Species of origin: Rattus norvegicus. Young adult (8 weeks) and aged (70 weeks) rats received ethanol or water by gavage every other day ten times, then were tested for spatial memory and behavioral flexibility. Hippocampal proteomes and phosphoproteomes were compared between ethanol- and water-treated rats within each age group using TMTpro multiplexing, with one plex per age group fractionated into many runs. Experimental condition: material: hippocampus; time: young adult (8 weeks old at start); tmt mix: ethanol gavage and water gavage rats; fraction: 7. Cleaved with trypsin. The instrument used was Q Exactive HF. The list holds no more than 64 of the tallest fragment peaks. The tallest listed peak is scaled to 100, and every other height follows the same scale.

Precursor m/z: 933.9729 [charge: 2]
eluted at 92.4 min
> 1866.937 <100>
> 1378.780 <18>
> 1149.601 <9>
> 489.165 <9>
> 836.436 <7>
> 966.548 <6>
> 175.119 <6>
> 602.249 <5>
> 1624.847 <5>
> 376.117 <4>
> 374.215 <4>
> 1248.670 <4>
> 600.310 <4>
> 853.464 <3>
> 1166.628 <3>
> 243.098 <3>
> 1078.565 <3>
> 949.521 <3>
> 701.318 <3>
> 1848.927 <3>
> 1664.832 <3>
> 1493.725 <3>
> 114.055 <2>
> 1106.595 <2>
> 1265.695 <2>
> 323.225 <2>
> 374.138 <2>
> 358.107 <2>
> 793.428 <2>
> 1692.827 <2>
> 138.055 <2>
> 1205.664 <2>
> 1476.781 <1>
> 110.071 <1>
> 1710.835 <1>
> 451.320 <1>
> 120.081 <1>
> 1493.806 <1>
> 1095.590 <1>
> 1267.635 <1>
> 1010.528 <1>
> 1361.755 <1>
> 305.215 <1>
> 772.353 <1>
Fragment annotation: 175.119: y1+ | 374.215: y4+ | 600.310: y6+ | 853.464: y8+ | 966.548: y9+ | 1095.590: y10+ | 1166.628: y11+ | 1265.695: y12+ | 1378.780: y13+ | 1493.806: y14+ | 1624.847: y15+ | 114.055: b1+ | 243.098: b2+ | 374.138: b3+ | 489.165: b4+ | 602.249: b5+ | 701.318: b6+ | 772.353: b7+ | 1267.635: b11+ | 1493.725: b13+ | 1692.827: b16+ | 836.436: y8-NH3+ | 949.521: y9-NH3+ | 1078.565: y10-NH3+ | 1149.601: y11-NH3+ | 1248.670: y12-NH3+ | 1361.755: y13-NH3+ | 1476.781: y14-NH3+ | 1664.832: a16+ | 1866.937: precursor+ | 358.107: internal-EMD-H2O | 376.117: internal-EMD
Sequence: (ac)-AEMDLVAELPRPEGAAR 99%
Mods: acetylation on the N-terminus
Chemical formula: C79H131N23O27S
Calculated mass: 1865.9305 Da
Error: +0.4 ppm
Backbone bonds with an ion: 12 of 16
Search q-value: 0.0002
Protein's organism: Rattus norvegicus
Observed mass: 1865.931 Da
Stretches of unproven order: P10-R11, P12-E13, G14-A16